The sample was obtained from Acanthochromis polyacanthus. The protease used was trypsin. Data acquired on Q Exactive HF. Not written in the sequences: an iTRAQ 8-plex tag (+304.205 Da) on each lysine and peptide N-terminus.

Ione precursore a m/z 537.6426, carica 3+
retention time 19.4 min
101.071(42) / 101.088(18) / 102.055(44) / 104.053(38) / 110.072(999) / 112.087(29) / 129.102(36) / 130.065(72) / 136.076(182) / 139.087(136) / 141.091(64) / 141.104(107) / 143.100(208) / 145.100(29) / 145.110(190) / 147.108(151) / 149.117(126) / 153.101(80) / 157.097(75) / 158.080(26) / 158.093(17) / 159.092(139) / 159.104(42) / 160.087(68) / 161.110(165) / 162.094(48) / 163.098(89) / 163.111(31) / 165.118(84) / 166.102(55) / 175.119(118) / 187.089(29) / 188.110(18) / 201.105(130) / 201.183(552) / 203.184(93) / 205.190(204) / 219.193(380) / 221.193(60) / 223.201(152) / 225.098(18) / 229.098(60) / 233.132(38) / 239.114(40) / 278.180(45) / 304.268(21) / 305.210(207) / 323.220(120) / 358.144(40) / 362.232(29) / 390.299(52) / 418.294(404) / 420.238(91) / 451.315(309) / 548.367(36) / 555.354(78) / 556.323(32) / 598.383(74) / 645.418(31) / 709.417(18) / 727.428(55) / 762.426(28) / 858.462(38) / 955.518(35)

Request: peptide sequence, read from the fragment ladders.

The 3+ precursor ion, m/z 537.6426, has neutral mass 1609.906 Da.

Reading the y ions from the C-terminus, with water plus a proton (19.018) as the start:
y1 451.315: +432.297 = K(+304.21)
y2 598.383: +147.068 = F
y3 727.428: +129.045 = E
y4 858.462: +131.034 = M
y5 955.518: +97.056 = P
Mass difference, last y ion to MH+: 655.40 = residues not identified by this step

b series, reading in from the N-terminus, initial value a proton (1.007):
b1 418.294: +417.287 = L/I with the terminal +304.21
b2 555.354: +137.060 = H

From b 555.354, y 955.518 and the neutral mass: 101.05 = T

IHTPMEFK matches; calculated mass 1609.911 Da. Caveat: nothing in these steps tells L from I.

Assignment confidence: 0.99
Assignments: imm(E) 102.06, imm(M) 104.05, imm(H) 110.07, b2^2 278.18, tag ion 305.21, int(PME) 358.14, a1 390.30, b1 418.29, y1 451.32, b2 555.35, y2 598.38, y3-18 709.42, y3 727.43, y4 858.46, y5 955.52